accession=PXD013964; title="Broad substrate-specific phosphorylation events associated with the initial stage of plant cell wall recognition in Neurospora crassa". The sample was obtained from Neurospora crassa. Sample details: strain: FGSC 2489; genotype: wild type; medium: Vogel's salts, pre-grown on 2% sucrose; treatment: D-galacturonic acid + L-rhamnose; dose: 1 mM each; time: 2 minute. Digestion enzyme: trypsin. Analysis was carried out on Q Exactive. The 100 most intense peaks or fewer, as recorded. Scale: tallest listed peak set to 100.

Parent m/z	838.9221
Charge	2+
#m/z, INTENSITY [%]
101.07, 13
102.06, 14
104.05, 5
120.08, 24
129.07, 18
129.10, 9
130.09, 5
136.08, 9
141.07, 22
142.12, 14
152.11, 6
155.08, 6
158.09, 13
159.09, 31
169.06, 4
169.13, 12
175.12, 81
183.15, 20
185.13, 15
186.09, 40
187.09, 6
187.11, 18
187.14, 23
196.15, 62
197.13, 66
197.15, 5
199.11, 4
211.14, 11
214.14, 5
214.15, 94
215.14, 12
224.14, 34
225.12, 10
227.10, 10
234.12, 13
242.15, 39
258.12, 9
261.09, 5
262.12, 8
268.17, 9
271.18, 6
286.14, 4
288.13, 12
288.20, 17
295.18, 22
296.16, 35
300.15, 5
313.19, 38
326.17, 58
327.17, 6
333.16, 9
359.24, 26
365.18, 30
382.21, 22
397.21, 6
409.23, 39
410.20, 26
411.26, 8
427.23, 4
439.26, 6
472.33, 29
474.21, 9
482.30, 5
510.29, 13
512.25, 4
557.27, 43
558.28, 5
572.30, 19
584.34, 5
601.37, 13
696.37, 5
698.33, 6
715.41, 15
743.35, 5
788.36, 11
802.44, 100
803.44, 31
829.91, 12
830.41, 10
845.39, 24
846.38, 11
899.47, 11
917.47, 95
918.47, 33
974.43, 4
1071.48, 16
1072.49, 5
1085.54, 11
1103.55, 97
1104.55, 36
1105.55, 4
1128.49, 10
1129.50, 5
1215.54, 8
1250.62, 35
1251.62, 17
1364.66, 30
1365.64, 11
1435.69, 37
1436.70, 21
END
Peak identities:
802.44 → y7
1103.55 → y9
917.47 → y8
214.15 → a2
175.12 → y1
557.27 → b5-NH3
186.09 → int AN
242.15 → b2
313.19 → b3
1435.69 → y12
1104.55 → y9 isotope
296.16 → b3-NH3
1250.62 → y10
224.14 → b2-H2O
918.47 → y8 isotope
803.44 → y7 isotope
159.09 → Imm-W
1364.66 → y11
472.33 → y4
410.20 → b4-NH3
359.24 → y3
120.08 → Imm-F
295.18 → b3-H2O
1436.70 → y12 isotope
1251.62 → y10 isotope
288.20 → y2
185.13 → int LA
715.41 → y6
102.06 → Imm-E
234.12 → int NF-CO
601.37 → y5
158.09 → y1-NH3
101.07 → a1
829.91 → parent-H2O^2
1085.54 → y9-H2O
830.41 → parent-H2O^2 isotope
225.12 → b2-NH3
333.16 → int ANF
262.12 → int NF
271.18 → y2-NH3
558.28 → b5-NH3 isotope
743.35 → b6-NH3
584.34 → y5-NH3
427.23 → b4
1105.55 → y9 2nd isotope
Ranking:
#1 QLANFWDSNELAIR, secure
Mods: none; Chemical formula: C75H113N21O23; Monoisotopic mass: 1675.8318 Da; Error: -1.3 ppm; Matched intensity: 63%; Organism: Neurospora crassa; Observed mass: 1675.830 Da; Stretches of unproven order: Q1-L2